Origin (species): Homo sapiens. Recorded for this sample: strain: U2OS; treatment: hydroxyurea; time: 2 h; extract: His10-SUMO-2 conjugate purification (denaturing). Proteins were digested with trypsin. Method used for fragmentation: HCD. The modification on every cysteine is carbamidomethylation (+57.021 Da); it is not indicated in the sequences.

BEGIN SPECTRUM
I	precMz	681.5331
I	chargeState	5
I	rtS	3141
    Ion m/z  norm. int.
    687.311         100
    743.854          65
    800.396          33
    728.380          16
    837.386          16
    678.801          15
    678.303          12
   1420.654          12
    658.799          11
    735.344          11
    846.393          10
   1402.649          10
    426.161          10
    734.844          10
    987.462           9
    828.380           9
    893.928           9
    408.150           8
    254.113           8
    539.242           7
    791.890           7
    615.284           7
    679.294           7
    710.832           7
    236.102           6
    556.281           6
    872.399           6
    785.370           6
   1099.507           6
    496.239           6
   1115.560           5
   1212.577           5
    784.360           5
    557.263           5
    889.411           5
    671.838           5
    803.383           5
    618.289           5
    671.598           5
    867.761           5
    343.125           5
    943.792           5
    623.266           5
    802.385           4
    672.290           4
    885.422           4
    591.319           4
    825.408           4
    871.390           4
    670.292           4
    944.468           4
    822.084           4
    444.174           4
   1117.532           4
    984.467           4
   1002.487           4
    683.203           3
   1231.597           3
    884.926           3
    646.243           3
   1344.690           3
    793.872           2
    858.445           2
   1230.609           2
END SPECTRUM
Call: ESGSTLDLSGSRETPSSILLGSNQGSDHSRSNK
Est. probability: 90%
Runners-up: -
Modifications: none | Share of listed intensity explained: 71% | Source protein: MYND-type zinc finger-containing chromatin reader ZMYND8 (ZMYND8, Q9ULU4) | Protein positions: 1116-1148 | Protein's organism: Homo sapiens | Measured neutral mass: 3402.629 Da | Order not fixed by the main ion series: E1-L6, D7-L8, S9-T14, P15-S17, N23-Q24, G25-D27, S29-K33
Matched peaks: y5 591.319 | y6 728.380 | y9 987.462 | y11²⁺ 615.284 | y12²⁺ 658.799 | y13²⁺ 687.311 | y14²⁺ 743.854 | y14³⁺ 496.239 | y15²⁺ 800.396 | y25³⁺ 867.761 | y27³⁺ 943.792 | b8 803.383 | b14 1420.654 | b14²⁺ 710.832 | b17²⁺ 846.393 | y13-H2O²⁺ 678.303 | y13-NH3²⁺ 678.801 | y14-H2O²⁺ 734.844 | y14-NH3²⁺ 735.344 | y15-NH3²⁺ 791.890 | b4-H2O 343.125 | b5-H2O 444.174 | b6-H2O 557.263 | b7-H2O 672.290 | b8-H2O 785.370 | b9-H2O 872.399 | b14-H2O 1402.649 | b16-H2O²⁺ 793.872 | b17-H2O²⁺ 837.386 | b18-H2O²⁺ 893.928